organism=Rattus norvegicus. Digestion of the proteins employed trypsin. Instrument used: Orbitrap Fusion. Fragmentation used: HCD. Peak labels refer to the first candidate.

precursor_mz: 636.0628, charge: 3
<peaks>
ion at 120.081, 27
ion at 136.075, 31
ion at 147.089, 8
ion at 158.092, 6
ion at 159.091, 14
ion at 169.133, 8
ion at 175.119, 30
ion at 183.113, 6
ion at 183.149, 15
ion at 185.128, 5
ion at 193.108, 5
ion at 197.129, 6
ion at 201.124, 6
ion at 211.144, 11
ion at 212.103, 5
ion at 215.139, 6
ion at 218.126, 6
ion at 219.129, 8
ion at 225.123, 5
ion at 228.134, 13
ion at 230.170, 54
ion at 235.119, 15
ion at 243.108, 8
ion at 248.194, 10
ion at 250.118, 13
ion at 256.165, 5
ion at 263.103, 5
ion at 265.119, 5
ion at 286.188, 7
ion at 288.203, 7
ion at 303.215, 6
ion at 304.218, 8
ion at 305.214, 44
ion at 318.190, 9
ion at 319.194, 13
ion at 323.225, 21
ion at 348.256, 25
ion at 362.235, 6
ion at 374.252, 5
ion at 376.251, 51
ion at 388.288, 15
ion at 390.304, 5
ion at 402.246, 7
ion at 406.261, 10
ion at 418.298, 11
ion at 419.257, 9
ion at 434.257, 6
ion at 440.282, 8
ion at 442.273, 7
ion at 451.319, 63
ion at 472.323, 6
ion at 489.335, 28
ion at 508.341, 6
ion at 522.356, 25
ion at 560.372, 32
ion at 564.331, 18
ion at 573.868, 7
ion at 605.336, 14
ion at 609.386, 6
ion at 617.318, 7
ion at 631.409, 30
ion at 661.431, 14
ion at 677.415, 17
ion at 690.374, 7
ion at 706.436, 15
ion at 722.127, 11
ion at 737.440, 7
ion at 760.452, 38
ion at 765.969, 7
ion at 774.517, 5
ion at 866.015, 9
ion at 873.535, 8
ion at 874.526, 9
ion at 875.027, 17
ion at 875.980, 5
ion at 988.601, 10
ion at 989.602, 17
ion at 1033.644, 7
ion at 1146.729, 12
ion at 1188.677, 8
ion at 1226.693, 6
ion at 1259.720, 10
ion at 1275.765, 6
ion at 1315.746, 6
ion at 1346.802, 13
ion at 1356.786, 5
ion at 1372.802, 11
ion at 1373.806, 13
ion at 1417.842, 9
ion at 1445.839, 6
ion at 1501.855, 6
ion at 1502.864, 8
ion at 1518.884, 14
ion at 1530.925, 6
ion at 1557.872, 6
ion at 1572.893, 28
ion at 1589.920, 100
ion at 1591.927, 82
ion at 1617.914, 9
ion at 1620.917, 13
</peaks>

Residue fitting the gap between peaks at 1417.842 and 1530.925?
Spacing 113.083 -> leucine or isoleucine (L/I), residue mass 113.084.

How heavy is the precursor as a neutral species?
Result 1905.167 Da; calc: (m/z − 1.00728) × 3.

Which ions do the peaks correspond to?
y1 (451.32), b1 (376.25), intact tag (305.21), b5 (760.45), b3 (560.37), b4 (631.41), b2 (489.34), y2 (522.36), a1 (348.26), y3-NH3 (661.43), y9 (1346.80), y7 (1146.73), y10 (1417.84), b6 (873.54), y6 (1033.64), y11^2+ (765.97), y7^2+ (573.87), y11 (1530.93), y8 (1275.77), internal LAA (256.17), y4-NH3 (774.52)

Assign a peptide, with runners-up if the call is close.
(+304.21)-ALAAELNQLRAK(+304.21)
ID confidence: 0.99
Other contenders: nothing close

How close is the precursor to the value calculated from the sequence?
The m/z calculates to 636.0625, so the error is +0.5 ppm.